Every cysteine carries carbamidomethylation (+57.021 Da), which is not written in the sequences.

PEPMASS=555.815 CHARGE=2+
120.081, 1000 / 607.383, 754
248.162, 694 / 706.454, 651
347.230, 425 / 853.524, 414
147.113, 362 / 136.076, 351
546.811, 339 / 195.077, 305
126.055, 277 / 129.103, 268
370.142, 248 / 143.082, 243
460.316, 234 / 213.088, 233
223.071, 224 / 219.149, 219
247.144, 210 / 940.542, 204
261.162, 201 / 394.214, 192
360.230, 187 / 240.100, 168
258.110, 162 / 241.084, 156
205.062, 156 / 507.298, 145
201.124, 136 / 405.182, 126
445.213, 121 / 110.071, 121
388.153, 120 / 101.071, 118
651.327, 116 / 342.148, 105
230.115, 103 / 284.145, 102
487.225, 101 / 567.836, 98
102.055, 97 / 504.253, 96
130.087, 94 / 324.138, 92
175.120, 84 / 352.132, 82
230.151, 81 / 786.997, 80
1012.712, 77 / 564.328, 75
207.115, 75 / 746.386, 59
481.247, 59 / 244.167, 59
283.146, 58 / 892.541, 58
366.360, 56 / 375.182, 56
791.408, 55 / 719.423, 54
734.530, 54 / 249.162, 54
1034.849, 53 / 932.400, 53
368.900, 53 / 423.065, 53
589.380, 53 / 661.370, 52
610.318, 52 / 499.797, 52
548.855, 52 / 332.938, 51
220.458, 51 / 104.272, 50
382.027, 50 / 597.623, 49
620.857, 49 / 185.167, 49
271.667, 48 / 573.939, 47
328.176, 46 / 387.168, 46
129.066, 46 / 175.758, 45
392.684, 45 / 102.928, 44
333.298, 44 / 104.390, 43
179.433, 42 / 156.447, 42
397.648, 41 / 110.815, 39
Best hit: [Acetyl]-QSFVFIVTK (confident)
Mods: acetylation on the N-terminus | Theoretical neutral mass: 1109.6121 Da | Cleavages seen: 7 of 8 | Protein: Phosphopantothenate--cysteine ligase (PPCS, Q9HAB8) | Location: 264-272 | Species: Homo sapiens | Neutral mass: 1109.615 Da | Stretches of unproven order: Q1-S2
Ions assigned: 147.11 [y(1) +K] | 248.16 [y(2) +T] | 347.23 [y(3) +V] | 460.32 [y(4) +I] | 607.38 [y(5) +F] | 706.45 [y(6) +V] | 853.52 [y(7) +F] | 258.11 [b(2) +[Acetyl]-QS] | 405.18 [b(3) +F] | 504.25 [b(4) +V] | 129.10 [y(1)-H2O] | 130.09 [y(1)-NH3] | 230.15 [y(2)-H2O] | 589.38 [y(5)-H2O] | 240.10 [b(2)-H2O] | 241.08 [b(2)-NH3] | 387.17 [b(3)-H2O] | 388.15 [b(3)-NH3] | 487.23 [b(4)-NH3] | 746.39 [b(6)-H2O] | 143.08 [a(1)] | 230.12 [a(2)] | 546.81 [precursor-H2O++] | 201.12 [internal-VT] | 219.15 [internal-FV-CO] | 247.14 [internal-FV] | 261.16 [internal-FI] | 360.23 [internal-VFI] | 394.21 [internal-FVF] | 481.25 [internal-SFVF] | 507.30 [internal-FVFI] | 101.07 [imm Q] | 120.08 [imm F]

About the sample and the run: The biological source of the sample is Homo sapiens. Protease: trypsin. Tandem mass spectra were obtained by HCD.